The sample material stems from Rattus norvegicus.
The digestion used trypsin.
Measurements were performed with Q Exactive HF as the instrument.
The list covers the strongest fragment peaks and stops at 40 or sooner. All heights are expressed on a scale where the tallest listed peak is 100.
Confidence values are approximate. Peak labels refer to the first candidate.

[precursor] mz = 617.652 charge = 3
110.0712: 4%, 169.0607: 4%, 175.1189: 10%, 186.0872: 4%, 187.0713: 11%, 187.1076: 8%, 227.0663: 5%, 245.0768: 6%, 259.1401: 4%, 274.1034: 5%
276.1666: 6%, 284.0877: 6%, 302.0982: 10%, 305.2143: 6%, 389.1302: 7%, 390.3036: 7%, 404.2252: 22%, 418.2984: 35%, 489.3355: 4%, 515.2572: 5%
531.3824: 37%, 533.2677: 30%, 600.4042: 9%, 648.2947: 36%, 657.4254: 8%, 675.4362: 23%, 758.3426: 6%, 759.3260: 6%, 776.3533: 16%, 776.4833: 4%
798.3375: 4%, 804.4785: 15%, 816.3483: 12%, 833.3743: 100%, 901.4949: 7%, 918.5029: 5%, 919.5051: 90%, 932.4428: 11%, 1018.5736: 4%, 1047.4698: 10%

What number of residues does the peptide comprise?
15 residues in total.

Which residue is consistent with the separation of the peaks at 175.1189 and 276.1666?
The match is threonine (T): gap 101.0477, residue mass 101.0477.

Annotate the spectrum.
mz,ion
175.1189,y1 +R
276.1666,y2 +T
404.2252,y4 +GA
533.2677,y5 +E
648.2947,y6 +D
776.3533,y7 +Q
833.3743,y8 +G
932.4428,y9 +V
1047.4698,y10 +D
418.2984,b1 +[+304.2071]-L
531.3824,b2 +L
675.4362,b4 +SG
804.4785,b5 +E
919.5051,b6 +D
1018.5736,b7 +V
259.1401,y2-NH3
515.2572,y5-H2O
758.3426,y7-H2O
759.3260,y7-NH3
816.3483,y8-NH3
600.4042,b3-H2O
657.4254,b4-H2O
901.4949,b6-H2O
390.3036,a1
776.4833,a5
169.0607,GE-H2O internal
186.0872,GQ internal
187.0713,GE internal
227.0663,ED-H2O internal
245.0768,ED internal
274.1034,SGE internal
284.0877,GED-H2O internal
302.0982,GED internal
389.1302,SGED internal
305.2143,whole tag

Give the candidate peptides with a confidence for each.
[+304.2071]-LLSGEDVGQDEGATR, probability 99%

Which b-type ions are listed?
b1, b2, b4, b5, b6 and b7.

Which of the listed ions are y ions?
y1, y2, y4, y5, y6, y7, y8, y9 and y10.

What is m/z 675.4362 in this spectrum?
m/z 675.4362 represents b4, namely the first 4 residues (LLSG), charge 1+.